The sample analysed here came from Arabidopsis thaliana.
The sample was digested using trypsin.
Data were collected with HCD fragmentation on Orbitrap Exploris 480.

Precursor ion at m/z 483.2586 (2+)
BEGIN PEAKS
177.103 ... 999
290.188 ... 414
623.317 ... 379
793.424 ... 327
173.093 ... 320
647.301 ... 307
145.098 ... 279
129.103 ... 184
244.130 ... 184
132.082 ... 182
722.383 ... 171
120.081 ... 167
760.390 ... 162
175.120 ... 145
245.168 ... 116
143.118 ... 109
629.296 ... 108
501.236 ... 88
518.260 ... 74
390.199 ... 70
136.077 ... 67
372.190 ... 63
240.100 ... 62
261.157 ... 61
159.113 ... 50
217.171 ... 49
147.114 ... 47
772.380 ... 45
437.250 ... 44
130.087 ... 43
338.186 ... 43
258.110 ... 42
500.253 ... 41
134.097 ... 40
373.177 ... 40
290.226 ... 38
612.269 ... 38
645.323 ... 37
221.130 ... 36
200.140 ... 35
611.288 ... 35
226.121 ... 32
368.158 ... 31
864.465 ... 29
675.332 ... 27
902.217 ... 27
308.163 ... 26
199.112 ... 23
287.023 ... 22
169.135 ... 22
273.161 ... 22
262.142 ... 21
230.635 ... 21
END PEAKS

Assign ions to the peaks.
175.120 = y1 +R; 338.186 = y2 +Y; 437.250 = y3 +V; 623.317 = y5 +GE; 722.383 = y6 +V; 793.424 = y7 +A; 864.465 = y8 +A; 173.093 = b2 +TA; 244.130 = b3 +A; 226.121 = b3-H2O; 145.098 = a2; 136.077 = imm Y

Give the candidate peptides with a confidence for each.
TAAVGEVYR (99%)

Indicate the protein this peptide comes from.
Mitochondrial outer membrane protein porin 2 (VDAC2, Q9FJX3), residues 196 to 204; number of other genes with the same peptide: 2.

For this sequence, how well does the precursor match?
theoretical_mz=483.2562; error=+5.0 ppm.

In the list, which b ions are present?
b2 and b3.

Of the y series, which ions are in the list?
y1, y2, y3, y5, y6, y7 and y8.